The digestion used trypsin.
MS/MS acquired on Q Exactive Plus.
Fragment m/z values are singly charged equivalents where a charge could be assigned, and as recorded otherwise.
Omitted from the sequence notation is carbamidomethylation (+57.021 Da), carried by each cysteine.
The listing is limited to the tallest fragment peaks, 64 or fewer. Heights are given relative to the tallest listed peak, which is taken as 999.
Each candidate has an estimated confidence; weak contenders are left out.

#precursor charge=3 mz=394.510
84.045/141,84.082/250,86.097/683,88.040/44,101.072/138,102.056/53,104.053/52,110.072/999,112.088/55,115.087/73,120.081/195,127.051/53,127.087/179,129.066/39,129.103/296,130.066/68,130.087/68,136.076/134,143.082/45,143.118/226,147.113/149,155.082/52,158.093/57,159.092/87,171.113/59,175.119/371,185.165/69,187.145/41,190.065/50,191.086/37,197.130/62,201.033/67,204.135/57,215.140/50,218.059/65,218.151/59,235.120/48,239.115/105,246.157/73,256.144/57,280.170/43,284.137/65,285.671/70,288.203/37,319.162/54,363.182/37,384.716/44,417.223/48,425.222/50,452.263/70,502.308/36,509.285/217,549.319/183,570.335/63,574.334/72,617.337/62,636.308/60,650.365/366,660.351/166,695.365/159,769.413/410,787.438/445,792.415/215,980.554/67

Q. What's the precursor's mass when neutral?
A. 1180.508 Da, found by subtracting 1.00728 from the m/z and multiplying the difference by 3.

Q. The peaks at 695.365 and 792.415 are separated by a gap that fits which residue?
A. Subtraction gives 97.050, which matches the residue mass of proline (P) (97.053).

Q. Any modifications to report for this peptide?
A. No.

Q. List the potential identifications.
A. GCDGPWGPHAK
Posterior probability: 99%

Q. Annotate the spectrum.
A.
  84.082 immonium K-NH3
  88.040 immonium D
  110.072 immonium H
  129.103 y1-H2O
  130.087 y1-NH3
  147.113 y1
  159.092 immonium W
  190.065 a2
  218.059 b2
  218.151 y2
  425.222 y8²⁺
  452.263 y4
  509.285 y5
  695.365 y6
  792.415 y7

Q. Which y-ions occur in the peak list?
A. y1, y2, y4, y5, y6, y7 and y8.